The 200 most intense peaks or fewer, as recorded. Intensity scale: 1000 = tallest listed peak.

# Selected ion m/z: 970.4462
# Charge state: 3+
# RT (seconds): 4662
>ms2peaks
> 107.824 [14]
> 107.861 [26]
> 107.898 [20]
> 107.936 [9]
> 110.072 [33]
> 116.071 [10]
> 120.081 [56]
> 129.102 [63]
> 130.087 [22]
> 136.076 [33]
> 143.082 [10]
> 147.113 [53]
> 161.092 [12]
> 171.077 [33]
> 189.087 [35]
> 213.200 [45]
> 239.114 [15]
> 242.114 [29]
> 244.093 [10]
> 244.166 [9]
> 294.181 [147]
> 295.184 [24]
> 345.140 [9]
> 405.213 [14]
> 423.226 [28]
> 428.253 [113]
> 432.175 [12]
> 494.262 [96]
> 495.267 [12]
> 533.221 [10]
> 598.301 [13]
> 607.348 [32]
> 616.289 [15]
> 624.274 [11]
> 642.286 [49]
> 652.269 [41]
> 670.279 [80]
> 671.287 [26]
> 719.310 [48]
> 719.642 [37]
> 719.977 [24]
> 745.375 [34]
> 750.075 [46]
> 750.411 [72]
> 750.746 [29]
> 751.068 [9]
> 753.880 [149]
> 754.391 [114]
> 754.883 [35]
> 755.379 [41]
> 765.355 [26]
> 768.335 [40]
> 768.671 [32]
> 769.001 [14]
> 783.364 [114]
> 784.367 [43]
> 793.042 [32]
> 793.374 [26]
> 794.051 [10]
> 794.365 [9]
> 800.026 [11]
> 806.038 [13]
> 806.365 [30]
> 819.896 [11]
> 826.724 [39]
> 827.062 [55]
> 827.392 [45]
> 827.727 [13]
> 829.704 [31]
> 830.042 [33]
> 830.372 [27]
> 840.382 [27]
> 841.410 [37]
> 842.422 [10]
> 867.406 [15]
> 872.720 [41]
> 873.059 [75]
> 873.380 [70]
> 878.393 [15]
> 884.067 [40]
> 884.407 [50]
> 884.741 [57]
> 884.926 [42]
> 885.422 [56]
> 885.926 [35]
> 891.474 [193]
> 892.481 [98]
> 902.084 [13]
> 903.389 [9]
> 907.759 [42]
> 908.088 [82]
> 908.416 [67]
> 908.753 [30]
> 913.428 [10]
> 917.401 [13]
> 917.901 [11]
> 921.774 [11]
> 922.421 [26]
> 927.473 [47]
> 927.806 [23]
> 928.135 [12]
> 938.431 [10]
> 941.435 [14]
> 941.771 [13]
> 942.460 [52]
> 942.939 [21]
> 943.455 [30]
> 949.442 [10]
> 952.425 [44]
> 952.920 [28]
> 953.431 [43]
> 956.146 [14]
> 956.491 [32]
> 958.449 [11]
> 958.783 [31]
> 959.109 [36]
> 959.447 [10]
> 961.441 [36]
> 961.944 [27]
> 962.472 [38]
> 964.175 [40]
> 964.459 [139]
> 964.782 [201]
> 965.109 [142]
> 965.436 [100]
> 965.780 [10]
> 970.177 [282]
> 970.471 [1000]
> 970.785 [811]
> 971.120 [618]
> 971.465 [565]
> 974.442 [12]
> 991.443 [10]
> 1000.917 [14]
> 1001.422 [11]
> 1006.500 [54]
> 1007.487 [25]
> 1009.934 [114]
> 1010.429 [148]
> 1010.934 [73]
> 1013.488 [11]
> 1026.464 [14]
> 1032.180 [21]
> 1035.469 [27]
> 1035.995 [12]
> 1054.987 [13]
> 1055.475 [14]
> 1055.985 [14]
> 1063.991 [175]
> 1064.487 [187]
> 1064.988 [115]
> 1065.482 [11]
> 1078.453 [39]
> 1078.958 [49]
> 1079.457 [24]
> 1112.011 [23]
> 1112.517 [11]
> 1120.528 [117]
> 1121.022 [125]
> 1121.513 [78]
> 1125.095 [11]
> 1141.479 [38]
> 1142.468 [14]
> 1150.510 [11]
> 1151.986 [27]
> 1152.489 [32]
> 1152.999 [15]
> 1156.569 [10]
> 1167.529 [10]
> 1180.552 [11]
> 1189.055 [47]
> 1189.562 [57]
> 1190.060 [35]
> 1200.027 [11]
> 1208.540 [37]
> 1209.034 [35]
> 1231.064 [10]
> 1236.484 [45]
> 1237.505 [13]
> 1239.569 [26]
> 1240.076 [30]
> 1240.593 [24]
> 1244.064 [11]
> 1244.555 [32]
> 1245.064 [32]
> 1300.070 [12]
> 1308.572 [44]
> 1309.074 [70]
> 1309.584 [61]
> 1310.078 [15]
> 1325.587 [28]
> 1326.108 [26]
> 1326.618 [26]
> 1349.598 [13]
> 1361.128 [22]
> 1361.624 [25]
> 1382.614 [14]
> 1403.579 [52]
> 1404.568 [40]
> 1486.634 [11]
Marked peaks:
147.113: y1 +K
294.181: y2 +F
423.226: y3 +E
494.262: y4 +A
607.348: y5 +I
891.474: y7 +HF
1006.500: y8 +N(+0.98)
753.880: y12++
884.926: y14++ +FD
942.460: y15++ +D
1035.469: y17++ +GE
1063.991: y18++ +G
1120.528: y19++ +L
1189.055: y20++ +H
1239.569: y21++ +T
1325.587: y23++ +GD
884.067: y23+++
1361.128: y24++ +A
941.435: y25+++ +T
189.087: b2 +ST
432.175: b5 +AGD
533.221: b6 +T
670.279: b7 +H
783.364: b8 +L
840.382: b9 +G
1026.464: b11 +GE
1141.479: b12 +D
1403.579: b14 +FD
952.425: b18++
1009.934: b19++ +N(+0.98)
1078.453: b20++ +H
1151.986: b21++ +F
1208.540: b22++ +I
1244.064: b23++ +A
1308.572: b24++ +E
129.102: y1-H2O
130.087: y1-NH3
405.213: y3-H2O
745.375: y12-NH3++
1054.987: y18-H2O++
1055.475: y18-NH3++
1112.011: y19-NH3++
1180.552: y20-NH3++
1231.064: y21-NH3++
171.077: b2-H2O
242.114: b3-H2O
652.269: b7-H2O
765.355: b8-H2O
1000.917: b19-H2O++
1200.027: b22-NH3++
1300.070: b24-NH3++
161.092: a2
642.286: a7
964.459: parent-H2O+++
239.114: TH internal
244.093: AGD internal
345.140: TAGD internal
110.072: H immonium
120.081: F immonium
295.184: y2 iso1
495.267: y4 iso1
671.287: b7 iso1
784.367: b8 iso1
884.407: y23+++ iso1
884.741: y23+++ iso2
885.422: y14++ iso1
885.926: y14++ iso2
892.481: y7 iso1
941.771: y25+++ iso1
952.920: b18++ iso1
1001.422: b19-H2O++ iso1
1010.429: b19++ iso1
1010.934: b19++ iso2
1055.985: y18-NH3++ iso1
1064.487: y18++ iso1
1064.988: y18++ iso2
1065.482: y18++ iso3
1078.958: b20++ iso1
1079.457: b20++ iso2
1112.517: y19-NH3++ iso1
1121.022: y19++ iso1
1152.489: b21++ iso1
1152.999: b21++ iso2
1189.562: y20++ iso1
1190.060: y20++ iso2
1209.034: b22++ iso1
1240.076: y21++ iso1
1309.074: b24++ iso1
1309.584: b24++ iso2
1310.078: b24++ iso3
1361.624: y24++ iso1
Best candidate: STAGDTHLGGEDFDNRMVN(+0.98)HFIAEFK (confidence 99%)
Chemical formula: C126H185N35O43S | Calculated monoisotopic mass: 2908.3086 Da | Matched intensity: 40% | Bonds covered: 19 of 25 | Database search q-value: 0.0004 | From protein: Heat shock cognate 71 kDa protein (Hspa8, P63017) | Protein positions: 221-246 | Neutral mass: 2908.317 Da

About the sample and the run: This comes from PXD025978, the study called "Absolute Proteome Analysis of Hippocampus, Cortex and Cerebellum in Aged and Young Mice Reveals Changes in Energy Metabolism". Organism of origin: Mus musculus. Experimental condition: strain: C57BL/10J; extract: SDS lysate, MED FASP LysC and trypsin digest. Proteins were cut into peptides with trypsin. Mass spectrometer: Q Exactive HF. Fragmentation method: HCD.